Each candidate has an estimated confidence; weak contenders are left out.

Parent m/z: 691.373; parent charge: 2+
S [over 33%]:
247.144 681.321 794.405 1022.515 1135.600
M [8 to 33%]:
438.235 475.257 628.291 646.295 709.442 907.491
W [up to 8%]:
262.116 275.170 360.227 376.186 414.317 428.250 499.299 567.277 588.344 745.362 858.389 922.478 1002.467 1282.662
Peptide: VFLDLINEYAGK
Probability correct: 0.99
Modified residues: none | Calculated monoisotopic mass: 1380.7289 Da | Cleavages seen: 9 of 11 | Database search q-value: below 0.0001 | Protein match: Putative CRISPR-associated helicase and HD nuclease Cas3 (cas3-1, A0A060HLA6) | Neutral mass: 1380.731 Da | Order not shown by the fragments: A10-K12
Matched peaks: 247.144 -> b2 | 275.170 -> y3 | 360.227 -> b3 | 376.186 -> int. FLD | 438.235 -> y4 | 475.257 -> b4 | 567.277 -> y5 | 588.344 -> b5 | 681.321 -> y6 | 794.405 -> y7 | 907.491 -> y8 | 1022.515 -> y9 | 1135.600 -> y10 | 1282.662 -> y11

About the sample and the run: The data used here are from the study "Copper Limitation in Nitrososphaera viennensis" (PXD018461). Organism(s): Nitrososphaera viennensis EN76. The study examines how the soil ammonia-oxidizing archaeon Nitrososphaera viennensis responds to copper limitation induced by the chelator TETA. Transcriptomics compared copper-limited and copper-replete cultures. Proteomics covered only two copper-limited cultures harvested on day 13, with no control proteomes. Conditions of this sample: strain: EN76; material: cells; treatment: copper limitation (TETA chelator); time: 13 days; extract: TRIzol protein extract. Digestion protease: trypsin. Recorded on Q Exactive Plus. Multiply charged fragments may be listed at their singly charged m/z, since the data were charge-deconvoluted.